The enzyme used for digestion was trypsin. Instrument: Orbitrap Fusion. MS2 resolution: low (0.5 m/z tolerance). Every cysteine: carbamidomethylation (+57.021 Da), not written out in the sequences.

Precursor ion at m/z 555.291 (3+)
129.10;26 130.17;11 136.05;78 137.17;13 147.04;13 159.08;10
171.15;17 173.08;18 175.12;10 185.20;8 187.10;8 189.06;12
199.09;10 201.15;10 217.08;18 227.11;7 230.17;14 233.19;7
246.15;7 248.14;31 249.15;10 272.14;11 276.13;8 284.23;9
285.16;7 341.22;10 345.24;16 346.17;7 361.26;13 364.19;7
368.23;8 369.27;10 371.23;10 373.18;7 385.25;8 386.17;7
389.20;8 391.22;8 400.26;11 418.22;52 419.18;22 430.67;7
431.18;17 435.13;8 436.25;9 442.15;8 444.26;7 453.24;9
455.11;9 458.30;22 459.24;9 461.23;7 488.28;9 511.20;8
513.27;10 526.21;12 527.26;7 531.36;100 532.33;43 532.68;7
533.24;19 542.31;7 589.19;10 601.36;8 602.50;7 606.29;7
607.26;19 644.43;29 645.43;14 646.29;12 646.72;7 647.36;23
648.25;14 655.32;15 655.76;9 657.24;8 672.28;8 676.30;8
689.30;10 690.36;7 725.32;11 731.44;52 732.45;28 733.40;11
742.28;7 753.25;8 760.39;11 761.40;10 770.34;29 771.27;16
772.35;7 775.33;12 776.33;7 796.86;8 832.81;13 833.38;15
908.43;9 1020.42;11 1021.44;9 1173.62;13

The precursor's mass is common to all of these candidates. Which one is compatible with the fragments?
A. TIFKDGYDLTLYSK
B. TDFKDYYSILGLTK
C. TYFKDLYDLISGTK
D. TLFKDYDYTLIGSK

(B)

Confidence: 99%
Peak assignments: y1 147.04, y2 248.14, y3 361.26, y4 418.22, y5 531.36, y6 644.43, y7 731.44, b2 217.08, b3 364.19, b5 607.26, b6 770.34, b8 1020.42, b8^2+ 511.20, y1-H2O 129.10, y2-H2O 230.17, y4-H2O 400.26, b2-H2O 199.09, b7-H2O^2+ 458.30, a2 189.06, imm. Y 136.05, y5 isotope 532.33, y6 isotope 645.43, y7 isotope 732.45, b6 isotope 771.27, b8 isotope 1021.44